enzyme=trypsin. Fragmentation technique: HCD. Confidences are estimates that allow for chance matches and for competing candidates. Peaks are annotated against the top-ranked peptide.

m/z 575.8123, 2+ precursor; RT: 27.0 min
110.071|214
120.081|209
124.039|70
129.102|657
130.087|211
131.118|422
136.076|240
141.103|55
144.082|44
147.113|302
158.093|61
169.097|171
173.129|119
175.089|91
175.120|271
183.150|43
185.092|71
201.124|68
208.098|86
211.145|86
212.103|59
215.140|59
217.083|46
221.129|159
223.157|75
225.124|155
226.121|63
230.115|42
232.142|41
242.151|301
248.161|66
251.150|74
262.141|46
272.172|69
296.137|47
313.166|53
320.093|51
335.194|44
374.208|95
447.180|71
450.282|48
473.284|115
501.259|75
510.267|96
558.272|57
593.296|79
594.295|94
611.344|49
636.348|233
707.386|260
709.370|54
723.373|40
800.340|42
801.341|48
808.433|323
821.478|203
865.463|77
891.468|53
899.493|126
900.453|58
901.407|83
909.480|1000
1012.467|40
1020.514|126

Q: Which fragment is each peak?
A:
y1+ +R: 175.120
y4+ +NAL: 473.284
y5+ +Y: 636.348
y6+ +A: 707.386
y7+ +T: 808.433
y8+ +T: 909.480
b2+ +LQ: 242.151
y1-NH3+: 158.093
y8-H2O+: 891.468
y9-NH3+: 1020.514
y9-H2O++: 510.267
b2-NH3+: 225.124
immonium Y: 136.076

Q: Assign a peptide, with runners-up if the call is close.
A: LQTTAYNALR
Probability: 0.99